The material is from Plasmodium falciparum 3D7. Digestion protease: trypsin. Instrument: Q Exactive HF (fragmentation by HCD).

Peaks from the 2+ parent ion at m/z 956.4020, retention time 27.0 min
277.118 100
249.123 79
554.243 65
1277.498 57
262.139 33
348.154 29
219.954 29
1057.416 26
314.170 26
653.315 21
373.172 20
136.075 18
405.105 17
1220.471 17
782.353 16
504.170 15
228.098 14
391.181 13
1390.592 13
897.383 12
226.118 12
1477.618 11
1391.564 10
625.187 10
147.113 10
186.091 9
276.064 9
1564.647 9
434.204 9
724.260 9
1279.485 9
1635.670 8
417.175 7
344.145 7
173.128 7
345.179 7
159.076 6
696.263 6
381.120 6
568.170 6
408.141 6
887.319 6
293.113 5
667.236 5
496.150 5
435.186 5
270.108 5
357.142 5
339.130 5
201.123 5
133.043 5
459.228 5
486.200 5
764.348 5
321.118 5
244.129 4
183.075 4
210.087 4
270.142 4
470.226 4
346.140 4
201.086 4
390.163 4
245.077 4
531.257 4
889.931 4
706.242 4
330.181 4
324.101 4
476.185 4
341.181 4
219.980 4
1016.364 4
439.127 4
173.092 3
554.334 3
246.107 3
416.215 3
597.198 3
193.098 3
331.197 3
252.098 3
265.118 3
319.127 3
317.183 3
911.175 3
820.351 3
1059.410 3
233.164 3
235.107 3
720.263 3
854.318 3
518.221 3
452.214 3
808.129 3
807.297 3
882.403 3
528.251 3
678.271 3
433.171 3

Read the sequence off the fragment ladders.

The precursor's neutral mass is 1910.789 Da, given m/z 956.4020 and charge 2+.

The y series goes from the C-terminus, and its starting value is water plus a proton (19.018):
y1 147.113: +128.095 = K
y2 262.139: +115.026 = D
y3 391.181: +129.042 = E
y4 554.243: +163.062 = Y
y5 653.315: +99.072 = V
y6 782.353: +129.038 = E
y7 897.383: +115.030 = D
y8 1057.416: +160.033 = C(+57.02)
y9 1220.471: +163.055 = Y
y10 1277.498: +57.027 = G
y11 1390.592: +113.094 = L/I
y12 1477.618: +87.026 = S
y13 1564.647: +87.029 = S
y14 1635.670: +71.023 = A
From the last y ion to the intact peptide (MH+): 276.13 = a gap that fits E + F (order open)

b series from the N-terminal end, starting value H+ (1.007):
b2 277.118: +276.111 = a gap that fits E + F (order open)
b3 348.154: +71.036 = A
b4 435.186: +87.032 = S

Together the steps give <276.111>ASSLGYC(+57.02)DEVYEDK, with each open stretch written as its mass. Any L could be I.

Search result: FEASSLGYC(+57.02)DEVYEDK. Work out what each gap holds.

276.111: FE, 276.111 by calculation
Calculated mass 1910.788 Da; observed 1910.789 Da.

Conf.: 0.99
Fragment assignments:
- 147.11: y1
- 262.14: y2
- 391.18: y3
- 554.24: y4
- 653.32: y5
- 782.35: y6
- 897.38: y7
- 1057.42: y8
- 1220.47: y9
- 1277.50: y10
- 1390.59: y11
- 1477.62: y12
- 1564.65: y13
- 1635.67: y14
- 277.12: b2
- 348.15: b3
- 435.19: b4
- 244.13: y2-18
- 373.17: y3-18
- 764.35: y6-18
- 417.18: b4-18
- 249.12: a2
- 159.08: int AS
- 173.09: int EA-28
- 173.13: int SL-28
- 183.08: int EA-18
- 201.09: int EA
- 201.12: int SL
- 228.10: int ASS-18
- 245.08: int DE
- 246.11: int ASS
- 265.12: int YE-28
- 276.06: int C(+57.02)D
- 293.11: int YE
- 324.10: int YC(+57.02)
- 344.15: int DEV
- 345.18: int SSLG
- 381.12: int GYC(+57.02)
- 405.11: int C(+57.02)DE
- 408.14: int YED
- 439.13: int YC(+57.02)D
- 496.15: int GYC(+57.02)D
- 568.17: int YC(+57.02)DE
- 133.04: C(cam) immonium
- 136.08: Y immonium